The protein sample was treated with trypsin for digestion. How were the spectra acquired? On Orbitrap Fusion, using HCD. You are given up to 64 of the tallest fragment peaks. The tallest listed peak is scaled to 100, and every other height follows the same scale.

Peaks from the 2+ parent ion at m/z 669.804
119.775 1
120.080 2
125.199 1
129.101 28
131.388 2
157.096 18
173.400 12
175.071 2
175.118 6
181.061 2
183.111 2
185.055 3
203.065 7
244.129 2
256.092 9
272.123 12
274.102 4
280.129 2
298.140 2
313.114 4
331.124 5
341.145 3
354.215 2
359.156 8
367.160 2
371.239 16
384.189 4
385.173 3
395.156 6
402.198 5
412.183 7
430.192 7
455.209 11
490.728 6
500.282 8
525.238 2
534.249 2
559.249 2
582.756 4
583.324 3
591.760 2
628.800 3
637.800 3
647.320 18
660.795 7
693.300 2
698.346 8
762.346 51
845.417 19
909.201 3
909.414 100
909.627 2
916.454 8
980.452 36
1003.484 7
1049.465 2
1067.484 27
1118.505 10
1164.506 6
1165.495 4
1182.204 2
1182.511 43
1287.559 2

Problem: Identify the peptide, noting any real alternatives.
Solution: GVDSAFDM(+15.99)EPVR (0.99)

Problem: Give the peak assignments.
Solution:
- imm(F), 120.080
- a2, 129.101
- b2, 157.096
- internal DS-CO, 175.071
- y1, 175.118
- internal DS-H2O, 185.055
- internal DS, 203.065
- a3, 244.129
- internal DSA-H2O, 256.092
- b3, 272.123
- internal DSA, 274.102
- b4-H2O, 341.145
- y3-NH3, 354.215
- b4, 359.156
- y3, 371.239
- a5, 402.198
- b5-H2O, 412.183
- b5, 430.192
- y7 2+, 455.209
- y8 2+, 490.728
- y4, 500.282
- y9-H2O 2+, 525.238
- y9 2+, 534.249
- b6-H2O, 559.249
- y10-H2O 2+, 582.756
- y5-CH4SO, 583.324
- y10 2+, 591.760
- precursor-CH4SO 2+, 637.800
- y5, 647.320
- precursor-H2O 2+, 660.795
- y6-CH4SO, 698.346
- y6, 762.346
- y7-CH4SO, 845.417
- y7, 909.414
- y8-CH4SO, 916.454
- y8, 980.452
- y9-CH4SO, 1003.484
- y9-H2O, 1049.465
- y9, 1067.484
- y10-CH4SO, 1118.505
- y10-NH3, 1165.495
- y10, 1182.511

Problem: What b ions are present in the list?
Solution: b2, b3, b4 and b5.

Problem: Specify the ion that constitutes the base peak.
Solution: The ion at m/z 909.414 is y7, corresponding to the last 7 residues (FDMEPVR), charge 1+.